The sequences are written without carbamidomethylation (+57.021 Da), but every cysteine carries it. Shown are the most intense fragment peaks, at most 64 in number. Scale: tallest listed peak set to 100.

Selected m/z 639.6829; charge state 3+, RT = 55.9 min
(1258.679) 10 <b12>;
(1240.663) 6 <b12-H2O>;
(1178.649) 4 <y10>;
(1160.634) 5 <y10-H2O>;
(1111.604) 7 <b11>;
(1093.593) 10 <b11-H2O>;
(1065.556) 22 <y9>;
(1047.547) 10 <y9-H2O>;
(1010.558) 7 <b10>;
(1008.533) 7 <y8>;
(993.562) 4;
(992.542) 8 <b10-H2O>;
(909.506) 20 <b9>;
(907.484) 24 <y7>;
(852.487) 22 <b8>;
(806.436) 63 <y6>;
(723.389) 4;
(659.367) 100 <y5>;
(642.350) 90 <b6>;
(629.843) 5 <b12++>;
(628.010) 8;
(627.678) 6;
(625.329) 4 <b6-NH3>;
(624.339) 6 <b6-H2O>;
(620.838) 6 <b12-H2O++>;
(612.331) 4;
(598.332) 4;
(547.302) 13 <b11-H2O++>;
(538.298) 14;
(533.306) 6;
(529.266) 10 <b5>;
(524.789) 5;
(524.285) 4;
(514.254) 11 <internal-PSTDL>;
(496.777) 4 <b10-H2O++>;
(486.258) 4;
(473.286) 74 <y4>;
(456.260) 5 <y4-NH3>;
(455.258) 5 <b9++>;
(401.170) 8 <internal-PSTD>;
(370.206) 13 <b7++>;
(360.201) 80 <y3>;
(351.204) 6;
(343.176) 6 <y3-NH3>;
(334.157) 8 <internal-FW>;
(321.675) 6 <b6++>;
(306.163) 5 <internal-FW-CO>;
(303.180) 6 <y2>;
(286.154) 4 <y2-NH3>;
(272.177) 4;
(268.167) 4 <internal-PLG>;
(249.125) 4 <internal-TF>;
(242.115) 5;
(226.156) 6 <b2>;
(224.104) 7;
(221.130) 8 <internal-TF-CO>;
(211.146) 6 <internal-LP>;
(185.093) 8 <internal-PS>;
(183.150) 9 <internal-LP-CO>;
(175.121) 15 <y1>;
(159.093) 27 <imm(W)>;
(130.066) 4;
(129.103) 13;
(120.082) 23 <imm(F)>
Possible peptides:
- KPSTDLPLGTTFWLGQR (prob. 99%)
PTMs: none
Molecular formula: C88H137N23O25
Theoretical neutral mass: 1916.0156 Da
Matched intensity: 89%
Cleavages seen: 13 of 16
From protein: Protein kinase C-binding protein NELL2 (NELL2, Q99435)
Location: 178-194
Order not shown by the fragments: K1-P2, S3-D5

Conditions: Sample species: Homo sapiens. Fragmentation was done with HCD.